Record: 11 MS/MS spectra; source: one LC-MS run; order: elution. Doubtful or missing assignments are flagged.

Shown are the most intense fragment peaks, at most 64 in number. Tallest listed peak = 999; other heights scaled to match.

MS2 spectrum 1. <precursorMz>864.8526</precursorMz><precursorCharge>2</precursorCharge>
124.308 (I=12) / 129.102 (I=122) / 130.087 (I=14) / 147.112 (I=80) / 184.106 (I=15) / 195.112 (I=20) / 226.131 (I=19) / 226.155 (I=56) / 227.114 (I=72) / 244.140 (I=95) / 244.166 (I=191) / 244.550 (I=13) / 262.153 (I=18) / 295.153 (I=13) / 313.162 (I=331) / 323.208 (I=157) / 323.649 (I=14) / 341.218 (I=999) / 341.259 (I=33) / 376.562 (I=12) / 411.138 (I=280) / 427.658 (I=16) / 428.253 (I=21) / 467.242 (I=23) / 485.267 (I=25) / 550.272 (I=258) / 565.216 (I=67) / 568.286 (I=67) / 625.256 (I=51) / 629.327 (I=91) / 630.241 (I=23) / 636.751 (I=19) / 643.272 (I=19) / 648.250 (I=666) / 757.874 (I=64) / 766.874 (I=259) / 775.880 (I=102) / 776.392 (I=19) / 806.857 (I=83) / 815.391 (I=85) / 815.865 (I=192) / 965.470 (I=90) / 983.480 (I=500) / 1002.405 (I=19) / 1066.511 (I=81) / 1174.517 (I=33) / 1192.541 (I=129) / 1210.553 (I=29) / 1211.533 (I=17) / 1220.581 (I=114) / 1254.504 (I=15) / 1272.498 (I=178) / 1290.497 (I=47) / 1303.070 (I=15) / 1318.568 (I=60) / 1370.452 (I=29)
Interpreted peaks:
  147.11 y1
  244.17 y2
  341.22 y3
  428.25 y4
  485.27 y5
  629.33 y7
  815.39 y9
  983.48 y11
  1318.57 y14
  244.14 b2
  411.14 b3
  565.22 b5
  129.10 y1-H2O
  130.09 y1-NH3
  226.16 y2-H2O
  323.21 y3-H2O
  965.47 y11-H2O
  1066.51 y12-H3PO4
  1220.58 y14-H3PO4
  226.13 b2-H2O
  227.11 b2-NH3
  313.16 b3-H3PO4
  467.24 b5-H3PO4
  648.25 b6-H3PO4
  1002.41 b10-H3PO4
  1290.50 b14-H3PO4
  815.87 p-H3PO4²⁺
  195.11 int(PP)
Suggested sequence: SRS[+79.9663]PGT[+79.9663]PAGEGSGSPPK (secure, 99%)
Modified residues: phosphorylation on S3 and phosphorylation on T6
Molecular formula: C64H107N21O31P2
Theoretical neutral mass: 1727.6917 Da
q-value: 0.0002
Organism: Mus musculus
Measured neutral mass: 1727.691 Da

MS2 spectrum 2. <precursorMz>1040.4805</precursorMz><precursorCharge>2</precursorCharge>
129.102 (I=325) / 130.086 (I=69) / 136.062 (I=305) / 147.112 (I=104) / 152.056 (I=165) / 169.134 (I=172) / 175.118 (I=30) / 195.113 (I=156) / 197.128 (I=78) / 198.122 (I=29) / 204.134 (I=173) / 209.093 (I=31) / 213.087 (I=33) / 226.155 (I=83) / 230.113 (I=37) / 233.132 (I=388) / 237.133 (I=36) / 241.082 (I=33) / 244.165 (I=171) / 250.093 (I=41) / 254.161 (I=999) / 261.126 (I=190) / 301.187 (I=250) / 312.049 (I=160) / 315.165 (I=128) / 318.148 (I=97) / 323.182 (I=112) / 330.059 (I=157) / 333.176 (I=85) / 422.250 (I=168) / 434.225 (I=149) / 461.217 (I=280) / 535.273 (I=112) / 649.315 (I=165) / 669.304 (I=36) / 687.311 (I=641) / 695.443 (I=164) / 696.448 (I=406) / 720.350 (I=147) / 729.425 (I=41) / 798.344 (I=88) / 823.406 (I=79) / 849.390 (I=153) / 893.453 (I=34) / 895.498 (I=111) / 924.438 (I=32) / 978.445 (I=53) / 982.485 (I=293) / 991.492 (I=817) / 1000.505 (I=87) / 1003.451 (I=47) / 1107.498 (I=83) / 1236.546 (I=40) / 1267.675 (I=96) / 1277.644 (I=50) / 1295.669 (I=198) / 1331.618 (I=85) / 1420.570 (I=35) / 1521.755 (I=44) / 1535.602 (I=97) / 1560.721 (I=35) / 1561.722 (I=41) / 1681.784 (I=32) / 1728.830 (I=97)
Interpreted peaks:
  147.11 y1
  244.17 y2
  301.19 y3
  461.22 y4
  687.31 y6
  1003.45 y9
  1331.62 y13
  1560.72 y15
  254.16 b2
  129.10 y1-H2O
  130.09 y1-NH3
  226.16 y2-H2O
  669.30 y6-H2O
  798.34 y7-NH3
  1728.83 y17-H3PO4
  237.13 b2-NH3
  323.18 b3-H3PO4
  422.25 b4-H3PO4
  1295.67 b13-H3PO4
  1521.76 b15-H3PO4
  1681.78 b16-H3PO4
  991.49 p-H3PO4²⁺
  230.11 int(TQ)
  1561.72 y15 M+1
Suggested sequence: RPS[+79.9663]VTQGTGLSTQPEC[+57.0215]GPK (probable, 95%)
Modified residues: phosphorylation on S3 and carbamidomethylation on C16
Molecular formula: C82H139N26O33PS
Theoretical neutral mass: 2078.9456 Da
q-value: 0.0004
Organism: Mus musculus
Measured neutral mass: 2078.946 Da

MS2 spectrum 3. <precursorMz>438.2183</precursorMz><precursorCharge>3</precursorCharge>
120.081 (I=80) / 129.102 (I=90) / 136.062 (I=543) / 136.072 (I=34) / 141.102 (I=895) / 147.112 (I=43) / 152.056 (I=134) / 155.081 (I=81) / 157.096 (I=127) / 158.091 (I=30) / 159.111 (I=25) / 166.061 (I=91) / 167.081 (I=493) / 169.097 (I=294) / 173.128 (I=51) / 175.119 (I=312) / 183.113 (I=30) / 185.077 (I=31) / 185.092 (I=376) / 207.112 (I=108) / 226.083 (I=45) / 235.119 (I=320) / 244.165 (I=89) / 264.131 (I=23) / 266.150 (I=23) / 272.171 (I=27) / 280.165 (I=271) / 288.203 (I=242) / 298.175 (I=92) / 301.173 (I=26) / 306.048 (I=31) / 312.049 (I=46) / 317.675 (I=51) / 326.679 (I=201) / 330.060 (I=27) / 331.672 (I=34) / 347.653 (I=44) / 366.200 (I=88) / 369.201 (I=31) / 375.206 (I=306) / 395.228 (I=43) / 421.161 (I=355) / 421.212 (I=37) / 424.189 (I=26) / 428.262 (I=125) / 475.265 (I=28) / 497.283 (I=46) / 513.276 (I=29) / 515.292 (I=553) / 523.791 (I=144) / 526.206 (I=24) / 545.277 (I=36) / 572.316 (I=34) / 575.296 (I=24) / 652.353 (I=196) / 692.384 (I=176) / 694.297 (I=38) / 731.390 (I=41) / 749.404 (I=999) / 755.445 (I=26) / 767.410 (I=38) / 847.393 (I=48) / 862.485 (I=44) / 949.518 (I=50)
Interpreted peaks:
  175.12 y1
  288.20 y2
  847.39 y7
  424.19 y7²⁺
  169.10 b2
  266.15 b3
  158.09 y1-NH3
  428.26 y4-H3PO4
  515.29 y5-H3PO4
  652.35 y6-H3PO4
  326.68 y6-H3PO4²⁺
  749.40 y7-H3PO4
  375.21 y7-H3PO4²⁺
  862.49 y8-H3PO4
  949.52 y9-H3PO4
  475.27 y9-H3PO4²⁺
  523.79 y10-H3PO4²⁺
  572.32 y11-H3PO4²⁺
  141.10 a2
  157.10 int(PS-CO)
  167.08 int(PS-H2O)
  185.09 int(PS)
  235.12 int(PH)
  280.17 int(PSL-H2O)
  298.18 int(PSL)
  395.23 int(PPSL)
Suggested sequence: APPSLPHSAS[+79.9663]LR (favoured, 80%); alternatively APPSLPHS[+79.9663]ASLR (outside chance, 20%)
Organism: Mus musculus
Measured neutral mass: 1311.633 Da

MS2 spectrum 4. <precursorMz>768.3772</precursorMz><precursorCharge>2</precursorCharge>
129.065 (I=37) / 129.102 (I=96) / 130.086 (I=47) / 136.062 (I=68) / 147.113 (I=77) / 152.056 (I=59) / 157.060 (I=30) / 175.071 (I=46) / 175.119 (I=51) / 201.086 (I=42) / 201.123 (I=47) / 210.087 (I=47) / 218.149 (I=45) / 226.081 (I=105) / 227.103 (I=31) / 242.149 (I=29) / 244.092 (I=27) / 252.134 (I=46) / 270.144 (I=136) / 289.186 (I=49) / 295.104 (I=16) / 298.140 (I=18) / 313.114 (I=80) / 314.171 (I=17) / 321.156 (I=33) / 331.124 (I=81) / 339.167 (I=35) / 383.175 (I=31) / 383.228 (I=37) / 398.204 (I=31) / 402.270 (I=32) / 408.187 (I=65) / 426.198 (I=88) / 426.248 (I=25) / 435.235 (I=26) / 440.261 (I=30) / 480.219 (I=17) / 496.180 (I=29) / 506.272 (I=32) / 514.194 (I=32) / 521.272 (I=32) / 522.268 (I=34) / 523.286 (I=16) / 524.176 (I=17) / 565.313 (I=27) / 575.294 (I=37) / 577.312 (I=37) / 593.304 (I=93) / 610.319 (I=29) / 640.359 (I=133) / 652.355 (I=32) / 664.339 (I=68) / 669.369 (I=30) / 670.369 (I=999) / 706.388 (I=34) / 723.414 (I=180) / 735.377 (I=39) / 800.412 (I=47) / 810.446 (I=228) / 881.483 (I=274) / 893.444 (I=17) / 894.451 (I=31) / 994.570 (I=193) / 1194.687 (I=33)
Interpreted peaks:
  147.11 y1
  218.15 y2
  289.19 y3
  402.27 y4
  723.41 y7
  810.45 y8
  881.48 y9
  994.57 y10
  1194.69 y12
  175.07 b2
  129.10 y1-H2O
  130.09 y1-NH3
  201.12 y2-NH3
  706.39 y7-NH3
  157.06 b2-H2O
  244.09 b3-H3PO4
  331.12 b4-H3PO4
  524.18 b5-H2O
  575.29 b12-H3PO4²⁺
  435.24 int(PSHI)
  506.27 int(PSHIA)
  577.31 int(PSHIAA)
Suggested sequence: SSS[+79.9663]SLLASPSHIAAK (favoured, 65%); alternatively S[+79.9663]SSSLLASPSHIAAK (outside chance, 20%); alternatively SS[+79.9663]SSLLASPSHIAAK (outside chance, 5%)
Organism: Mus musculus
Measured neutral mass: 1534.740 Da

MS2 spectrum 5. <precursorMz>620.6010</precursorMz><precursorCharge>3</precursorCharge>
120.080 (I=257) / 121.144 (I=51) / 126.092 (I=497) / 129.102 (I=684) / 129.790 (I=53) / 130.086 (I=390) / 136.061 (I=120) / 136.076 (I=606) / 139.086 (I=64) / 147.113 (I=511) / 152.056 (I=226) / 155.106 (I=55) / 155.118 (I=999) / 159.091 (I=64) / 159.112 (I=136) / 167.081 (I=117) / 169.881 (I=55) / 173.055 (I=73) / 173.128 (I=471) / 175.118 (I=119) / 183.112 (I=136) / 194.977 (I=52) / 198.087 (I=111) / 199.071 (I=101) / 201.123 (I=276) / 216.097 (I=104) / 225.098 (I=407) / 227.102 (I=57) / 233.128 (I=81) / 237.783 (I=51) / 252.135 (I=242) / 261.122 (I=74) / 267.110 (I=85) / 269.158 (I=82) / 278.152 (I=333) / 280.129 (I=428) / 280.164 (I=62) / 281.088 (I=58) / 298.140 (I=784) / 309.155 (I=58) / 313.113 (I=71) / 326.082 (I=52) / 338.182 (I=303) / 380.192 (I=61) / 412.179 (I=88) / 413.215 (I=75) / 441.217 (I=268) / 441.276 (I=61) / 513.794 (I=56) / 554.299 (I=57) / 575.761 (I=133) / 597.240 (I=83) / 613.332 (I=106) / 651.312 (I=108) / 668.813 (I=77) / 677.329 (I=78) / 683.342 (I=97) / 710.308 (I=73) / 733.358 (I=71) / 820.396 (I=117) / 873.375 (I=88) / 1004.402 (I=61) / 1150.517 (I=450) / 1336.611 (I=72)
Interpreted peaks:
  147.11 y1
  278.15 y2
  441.22 y3
  554.30 y4
  683.34 y5
  820.40 y6
  1150.52 y9
  575.76 y9²⁺
  1336.61 y11
  668.81 y11²⁺
  281.09 b2
  129.10 y1-H2O
  130.09 y1-NH3
  261.12 y2-NH3
  183.11 b2-H3PO4
  298.14 b3-H3PO4
  198.09 int(GAS-H2O)
  216.10 int(GAS)
  380.19 int(HEI)
  136.08 imm Y
Suggested sequence: S[+79.9663]LDGASVSENHEIYMK (secure, 99%)
Modified residues: phosphorylation on S1
Molecular formula: C75H119N20O31PS
Theoretical neutral mass: 1858.7808 Da
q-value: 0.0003
Measured neutral mass: 1858.781 Da

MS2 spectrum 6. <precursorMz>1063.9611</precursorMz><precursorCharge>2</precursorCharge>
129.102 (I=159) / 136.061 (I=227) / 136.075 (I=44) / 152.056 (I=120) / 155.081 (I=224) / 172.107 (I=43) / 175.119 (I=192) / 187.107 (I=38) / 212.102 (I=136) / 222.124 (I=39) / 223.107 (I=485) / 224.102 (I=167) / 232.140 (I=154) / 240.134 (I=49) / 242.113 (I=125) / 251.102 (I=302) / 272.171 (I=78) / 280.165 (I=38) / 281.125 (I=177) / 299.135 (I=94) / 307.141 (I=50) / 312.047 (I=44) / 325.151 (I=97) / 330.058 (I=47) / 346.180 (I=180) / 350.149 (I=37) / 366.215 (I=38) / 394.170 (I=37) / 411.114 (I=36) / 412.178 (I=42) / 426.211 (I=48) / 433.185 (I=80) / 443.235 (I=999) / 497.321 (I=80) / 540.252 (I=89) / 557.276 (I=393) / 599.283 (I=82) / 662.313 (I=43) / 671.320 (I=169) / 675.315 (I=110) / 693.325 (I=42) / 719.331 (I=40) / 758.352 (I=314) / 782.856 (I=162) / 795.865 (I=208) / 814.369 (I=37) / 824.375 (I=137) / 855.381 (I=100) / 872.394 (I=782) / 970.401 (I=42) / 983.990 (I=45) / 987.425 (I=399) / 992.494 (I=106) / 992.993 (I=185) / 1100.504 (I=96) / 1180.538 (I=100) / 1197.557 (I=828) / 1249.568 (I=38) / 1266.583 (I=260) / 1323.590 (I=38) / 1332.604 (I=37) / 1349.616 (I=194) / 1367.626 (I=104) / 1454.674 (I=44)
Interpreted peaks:
  175.12 y1
  232.14 y2
  346.18 y3
  443.24 y4
  557.28 y5
  671.32 y6
  758.35 y7
  872.39 y8
  987.43 y9
  1100.50 y10
  1197.56 y11
  599.28 y11²⁺
  251.10 b2
  662.31 b7
  426.21 y4-NH3
  540.25 y5-NH3
  970.40 y9-NH3
  1180.54 y11-NH3
  1266.58 y12-H3PO4
  1367.63 y13-H3PO4
  223.11 a2
  155.08 int(GP)
  212.10 int(NP)
  224.10 int(PGS-H2O)
  242.11 int(PGS)
  299.14 int(GPGS)
  136.08 imm Y
Suggested sequence: SYLGPGSTS[+79.9663]PLDNSNNPNGR (secure, 98%)
Modified residues: phosphorylation on S9
Molecular formula: C84H132N27O36P
Theoretical neutral mass: 2125.9066 Da
Organism: Mus musculus
Measured neutral mass: 2125.908 Da

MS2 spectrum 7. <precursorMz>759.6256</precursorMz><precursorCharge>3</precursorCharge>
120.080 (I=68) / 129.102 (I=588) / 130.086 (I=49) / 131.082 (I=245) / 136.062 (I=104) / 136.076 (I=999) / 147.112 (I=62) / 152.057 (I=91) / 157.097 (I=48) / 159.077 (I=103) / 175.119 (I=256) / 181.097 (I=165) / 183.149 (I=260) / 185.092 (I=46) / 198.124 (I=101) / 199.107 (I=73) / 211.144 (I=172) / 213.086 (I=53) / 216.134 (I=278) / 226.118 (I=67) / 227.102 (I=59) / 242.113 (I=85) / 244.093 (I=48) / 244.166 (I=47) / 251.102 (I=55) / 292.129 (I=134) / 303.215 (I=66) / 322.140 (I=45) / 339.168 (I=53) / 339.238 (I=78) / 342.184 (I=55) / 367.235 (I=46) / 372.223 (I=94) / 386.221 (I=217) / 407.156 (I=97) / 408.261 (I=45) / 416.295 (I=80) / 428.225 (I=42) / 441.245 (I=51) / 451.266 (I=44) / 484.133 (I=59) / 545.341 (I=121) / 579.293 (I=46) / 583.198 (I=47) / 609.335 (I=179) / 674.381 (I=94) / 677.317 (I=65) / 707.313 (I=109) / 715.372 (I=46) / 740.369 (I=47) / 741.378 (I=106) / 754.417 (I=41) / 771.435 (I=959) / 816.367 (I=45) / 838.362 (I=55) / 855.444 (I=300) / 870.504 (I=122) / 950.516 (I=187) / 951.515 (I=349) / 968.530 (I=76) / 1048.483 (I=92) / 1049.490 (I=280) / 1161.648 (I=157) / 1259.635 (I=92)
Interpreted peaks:
  175.12 y1
  303.22 y2
  416.30 y3
  545.34 y4
  674.38 y5
  771.44 y6
  386.22 y6²⁺
  870.50 y7
  159.08 b2
  322.14 b3
  754.42 y6-NH3
  131.08 a2
  407.16 int(YQD)
  136.08 imm Y
Suggested sequence: SAYQDYDS[+79.9663]DS[+79.9663]DVPEELKR (uncertain, 55%); alternatively SAYQDY[+79.9663]DS[+79.9663]DSDVPEELKR (outside chance, 20%); alternatively SAYQDY[+79.9663]DSDS[+79.9663]DVPEELKR (outside chance, 15%)
Organism: Mus musculus
Measured neutral mass: 2275.855 Da

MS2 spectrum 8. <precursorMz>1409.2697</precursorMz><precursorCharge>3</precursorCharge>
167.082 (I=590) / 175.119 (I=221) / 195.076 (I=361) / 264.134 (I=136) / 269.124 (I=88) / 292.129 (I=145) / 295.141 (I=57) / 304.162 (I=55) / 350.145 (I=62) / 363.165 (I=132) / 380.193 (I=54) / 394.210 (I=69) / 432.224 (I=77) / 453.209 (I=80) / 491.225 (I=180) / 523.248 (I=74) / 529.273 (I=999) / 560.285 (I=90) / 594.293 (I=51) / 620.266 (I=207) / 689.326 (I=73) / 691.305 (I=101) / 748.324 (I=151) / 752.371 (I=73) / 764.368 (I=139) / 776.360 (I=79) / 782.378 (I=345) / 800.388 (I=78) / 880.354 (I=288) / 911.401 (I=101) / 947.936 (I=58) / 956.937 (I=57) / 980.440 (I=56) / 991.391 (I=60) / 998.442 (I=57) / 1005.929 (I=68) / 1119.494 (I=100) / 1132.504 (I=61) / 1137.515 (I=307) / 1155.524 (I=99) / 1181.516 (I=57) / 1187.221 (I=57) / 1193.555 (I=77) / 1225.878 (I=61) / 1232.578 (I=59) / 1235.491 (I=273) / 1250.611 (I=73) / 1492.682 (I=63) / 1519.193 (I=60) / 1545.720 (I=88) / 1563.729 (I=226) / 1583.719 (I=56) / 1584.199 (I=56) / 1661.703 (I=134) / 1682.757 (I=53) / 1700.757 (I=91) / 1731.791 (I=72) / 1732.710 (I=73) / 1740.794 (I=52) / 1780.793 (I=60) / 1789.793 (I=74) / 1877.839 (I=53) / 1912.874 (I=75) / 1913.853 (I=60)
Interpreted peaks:
  175.12 y1
  304.16 y2
  432.22 y3
  529.27 y4
  880.35 y7
  1235.49 y10
  1661.70 y14
  1005.93 y17²⁺
  1181.52 y20²⁺
  1789.79 y32²⁺
  782.38 y7-H3PO4
  991.39 y8-H2O
  1137.52 y10-H3PO4
  1250.61 y11-H3PO4
  1563.73 y14-H3PO4
  1912.87 y17-H3PO4
  956.94 y17-H3PO4²⁺
  1132.50 y20-H3PO4²⁺
  1492.68 y27-H3PO4²⁺
  1740.79 y32-H3PO4²⁺
  1780.79 y32-H2O²⁺
  269.12 b3-H2O
  453.21 b5-H3PO4
  292.13 int(AGY)
  350.15 int(PDH)
  394.21 int(PPAQ)
  523.25 int(PPAQE)
  594.29 int(PPAQEA)
Suggested sequence: ASQPS[+79.9663]PPAQEAGYSTLAQSYTPDHPSELPEEPSS[+79.9663]PQER (uncertain, 50%); alternatively ASQPS[+79.9663]PPAQEAGYSTLAQSYTPDHPSELPEEPS[+79.9663]SPQER (outside chance, 15%); alternatively AS[+79.9663]QPSPPAQEAGYSTLAQSYTPDHPSELPEEPSS[+79.9663]PQER (outside chance, 15%); alternatively another sequence or form (outside chance, 20%)
Organism: Mus musculus
Measured neutral mass: 4224.787 Da

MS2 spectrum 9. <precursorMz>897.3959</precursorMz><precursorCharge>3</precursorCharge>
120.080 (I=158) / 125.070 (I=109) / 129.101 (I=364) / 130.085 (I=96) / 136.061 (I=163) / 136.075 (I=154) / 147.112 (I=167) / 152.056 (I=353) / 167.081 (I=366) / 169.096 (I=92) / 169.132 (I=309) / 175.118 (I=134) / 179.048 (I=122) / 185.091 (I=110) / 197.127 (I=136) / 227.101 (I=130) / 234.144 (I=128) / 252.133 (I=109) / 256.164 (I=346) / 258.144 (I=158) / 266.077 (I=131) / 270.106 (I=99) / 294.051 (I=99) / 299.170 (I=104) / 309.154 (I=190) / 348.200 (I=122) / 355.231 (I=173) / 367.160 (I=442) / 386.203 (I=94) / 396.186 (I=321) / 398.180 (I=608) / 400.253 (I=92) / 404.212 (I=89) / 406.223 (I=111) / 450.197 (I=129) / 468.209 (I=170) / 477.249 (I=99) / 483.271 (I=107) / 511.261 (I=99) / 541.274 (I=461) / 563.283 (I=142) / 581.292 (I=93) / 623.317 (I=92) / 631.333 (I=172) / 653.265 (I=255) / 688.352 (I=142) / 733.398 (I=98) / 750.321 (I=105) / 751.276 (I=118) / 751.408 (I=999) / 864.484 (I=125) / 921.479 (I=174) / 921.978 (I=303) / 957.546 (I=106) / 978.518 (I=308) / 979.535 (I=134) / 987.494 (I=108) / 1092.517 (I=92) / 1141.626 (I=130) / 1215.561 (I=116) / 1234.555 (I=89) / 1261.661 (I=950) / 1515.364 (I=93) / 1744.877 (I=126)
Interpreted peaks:
  147.11 y1
  404.21 y3
  541.27 y4
  751.41 y6
  864.48 y7
  978.52 y8
  1261.66 y10
  631.33 y10²⁺
  1744.88 y15
  921.48 y16²⁺
  129.10 y1-H2O
  130.09 y1-NH3
  258.14 y2-NH3
  386.20 y3-H2O
  733.40 y6-H2O
  294.05 b3-H2O
  252.13 int(PPG)
  270.11 int(PGD)
  348.20 int(PLH)
  367.16 int(PPGD)
  398.18 int(PWN)
  468.21 int(PPGDT)
  511.26 int(LPWN)
  581.29 int(PPGDTL)
  921.98 y16²⁺ M+1
Suggested sequence: SGS[+79.9663]LS[+79.9663]PC[+57.0215]PPGDTLPWNLPLHEQK (uncertain, 40%); alternatively S[+79.9663]GSLS[+79.9663]PC[+57.0215]PPGDTLPWNLPLHEQK (outside chance, 35%); alternatively S[+79.9663]GS[+79.9663]LSPC[+57.0215]PPGDTLPWNLPLHEQK (outside chance, 10%)
Organism: Mus musculus
Measured neutral mass: 2689.166 Da

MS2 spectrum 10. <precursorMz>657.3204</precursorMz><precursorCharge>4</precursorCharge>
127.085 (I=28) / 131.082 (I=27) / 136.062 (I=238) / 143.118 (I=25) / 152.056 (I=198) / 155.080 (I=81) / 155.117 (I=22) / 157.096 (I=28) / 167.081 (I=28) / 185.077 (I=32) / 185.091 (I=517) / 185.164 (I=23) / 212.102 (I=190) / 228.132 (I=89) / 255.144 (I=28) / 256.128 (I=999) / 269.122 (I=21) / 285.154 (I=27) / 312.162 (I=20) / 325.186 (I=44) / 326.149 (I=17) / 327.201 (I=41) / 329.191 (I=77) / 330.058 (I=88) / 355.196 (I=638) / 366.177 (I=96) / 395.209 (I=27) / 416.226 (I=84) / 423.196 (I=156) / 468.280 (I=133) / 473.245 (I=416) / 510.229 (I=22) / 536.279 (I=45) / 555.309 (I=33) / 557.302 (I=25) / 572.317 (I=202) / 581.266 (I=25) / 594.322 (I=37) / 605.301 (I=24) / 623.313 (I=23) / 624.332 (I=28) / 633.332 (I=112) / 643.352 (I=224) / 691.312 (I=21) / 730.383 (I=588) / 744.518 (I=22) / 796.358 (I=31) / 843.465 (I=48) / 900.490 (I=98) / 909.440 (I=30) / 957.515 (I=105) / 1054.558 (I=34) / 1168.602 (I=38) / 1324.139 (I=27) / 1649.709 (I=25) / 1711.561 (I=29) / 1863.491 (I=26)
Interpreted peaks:
  329.19 y3
  416.23 y4
  473.25 y5
  572.32 y6
  643.35 y7
  730.38 y8
  843.47 y9
  900.49 y10
  957.52 y11
  1054.56 y12
  1168.60 y14
  633.33 y15²⁺
  185.09 b2
  256.13 b3
  355.20 b4
  468.28 b5
  555.31 b6
  255.14 y2-NH3
  312.16 y3-NH3
  624.33 y15-H2O²⁺
  167.08 b2-H2O
  594.32 b7-H2O
  157.10 a2
  228.13 a3
  327.20 a4
  127.09 int(PG-CO)
  155.08 int(PG)
  212.10 int(PGG)
  269.12 int(GGPG)
  325.19 int(PGGL)
  366.18 int(PGGPG)
  423.20 int(PGGPGG)
Suggested sequence: [+42.0106]-AAAVLSGASAGS[+79.9663]PAGAPGGPGGLSAVGSGPR (favoured, 75%); alternatively [+42.0106]-AAAVLSGAS[+79.9663]AGSPAGAPGGPGGLSAVGSGPR (outside chance, 20%)
Organism: Mus musculus
Measured neutral mass: 2625.252 Da

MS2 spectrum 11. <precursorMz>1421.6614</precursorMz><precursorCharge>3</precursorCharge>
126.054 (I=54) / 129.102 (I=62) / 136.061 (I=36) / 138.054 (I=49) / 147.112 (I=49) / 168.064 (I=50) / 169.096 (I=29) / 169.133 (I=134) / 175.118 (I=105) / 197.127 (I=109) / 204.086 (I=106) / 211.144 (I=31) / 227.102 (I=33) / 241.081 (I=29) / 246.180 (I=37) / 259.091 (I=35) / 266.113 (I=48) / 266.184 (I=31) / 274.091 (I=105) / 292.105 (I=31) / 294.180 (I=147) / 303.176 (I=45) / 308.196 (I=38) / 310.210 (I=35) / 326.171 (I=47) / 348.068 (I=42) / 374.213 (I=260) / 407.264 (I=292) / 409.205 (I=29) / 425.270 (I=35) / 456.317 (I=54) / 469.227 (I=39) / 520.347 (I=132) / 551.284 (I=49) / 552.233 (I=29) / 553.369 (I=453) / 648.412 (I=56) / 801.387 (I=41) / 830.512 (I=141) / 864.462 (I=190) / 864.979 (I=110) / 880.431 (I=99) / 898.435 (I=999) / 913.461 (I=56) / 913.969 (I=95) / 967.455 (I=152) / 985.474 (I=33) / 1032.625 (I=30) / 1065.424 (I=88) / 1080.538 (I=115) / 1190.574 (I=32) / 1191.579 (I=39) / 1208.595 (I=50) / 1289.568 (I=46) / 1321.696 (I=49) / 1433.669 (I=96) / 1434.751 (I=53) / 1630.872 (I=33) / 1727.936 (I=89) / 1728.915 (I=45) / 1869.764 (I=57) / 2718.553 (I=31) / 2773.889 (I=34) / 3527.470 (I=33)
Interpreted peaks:
  175.12 y1
  303.18 y3
  374.21 y4
  801.39 y8
  898.44 y9
  1065.42 y10
  913.46 y17²⁺
  880.43 y9-H2O
  967.46 y10-H3PO4
  1080.54 y11-H3PO4
  1208.60 y12-H3PO4
  1630.87 y16-H3PO4
  1727.94 y17-H3PO4
  1869.76 b16-H2O
  169.10 int(PA)
  169.13 int(PV-CO)
  197.13 int(PV)
  227.10 int(EP)
  241.08 int(EE-H2O)
  259.09 int(EE)
  294.18 int(PPV)
  310.21 int(PVL)
  326.17 int(EPV)
  407.26 int(PPVL)
  520.35 int(PPVLI)
  551.28 int(PVEGPA)
  913.97 y17²⁺ M+1
Suggested sequence: EASS[+79.9663]PPTHIQLQEEMEPVEGPAPPVLIQLS[+79.9663]PPNTDAGAR (favoured, 70%); alternatively EAS[+79.9663]SPPTHIQLQEEMEPVEGPAPPVLIQLS[+79.9663]PPNTDAGAR (outside chance, 20%); alternatively another sequence or form (outside chance, 10%)
Organism: Mus musculus
Measured neutral mass: 4261.962 Da

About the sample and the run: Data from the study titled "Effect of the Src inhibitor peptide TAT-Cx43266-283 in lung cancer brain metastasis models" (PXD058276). Source species: Mus musculus. Sample details: extract: phosphopeptides (titanium dioxide enrichment). The enzyme used for digestion was trypsin. Tandem mass spectra were obtained on Q Exactive.